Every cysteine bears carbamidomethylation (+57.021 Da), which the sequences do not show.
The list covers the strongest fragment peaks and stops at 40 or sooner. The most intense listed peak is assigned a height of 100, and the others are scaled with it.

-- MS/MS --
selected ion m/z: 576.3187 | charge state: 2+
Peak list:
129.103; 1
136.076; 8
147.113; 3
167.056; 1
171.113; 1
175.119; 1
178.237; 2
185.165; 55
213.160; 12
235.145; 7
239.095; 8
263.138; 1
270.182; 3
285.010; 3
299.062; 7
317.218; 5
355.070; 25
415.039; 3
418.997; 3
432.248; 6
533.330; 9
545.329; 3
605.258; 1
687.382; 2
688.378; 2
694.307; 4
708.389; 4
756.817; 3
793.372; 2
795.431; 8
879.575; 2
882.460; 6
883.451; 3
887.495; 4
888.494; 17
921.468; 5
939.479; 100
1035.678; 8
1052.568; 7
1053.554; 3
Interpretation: VIGSSYIDAVK, probability 99%
Modifications: none
Theoretical neutral mass: 1150.6234 Da
Precursor error: -0.5 ppm
Matched intensity: 65%
Bonds covered: 9 of 10
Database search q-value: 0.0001
From protein: Protein FAM57A (LOC113500447, A0A7E5W8P3)
Organism: Trichoplusia ni
Measured neutral mass: 1150.623 Da
Peak annotations: 147.113 y1 | 317.218 y3 | 432.248 y4 | 545.329 y5 | 708.389 y6 | 795.431 y7 | 882.460 y8 | 939.479 y9 | 1052.568 y10 | 213.160 b2 | 270.182 b3 | 129.103 y1-H2O | 921.468 y9-H2O | 185.165 a2 | 171.113 internal-IG | 136.076 Y immonium

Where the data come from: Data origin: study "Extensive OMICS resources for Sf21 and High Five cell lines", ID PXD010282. Organisms in this study: Spodoptera frugiperda and Trichoplusia ni. Proteins were cut into peptides with trypsin. These are deconvoluted peaks, so an ion of higher charge, the precursor included, can appear at its 1+ m/z.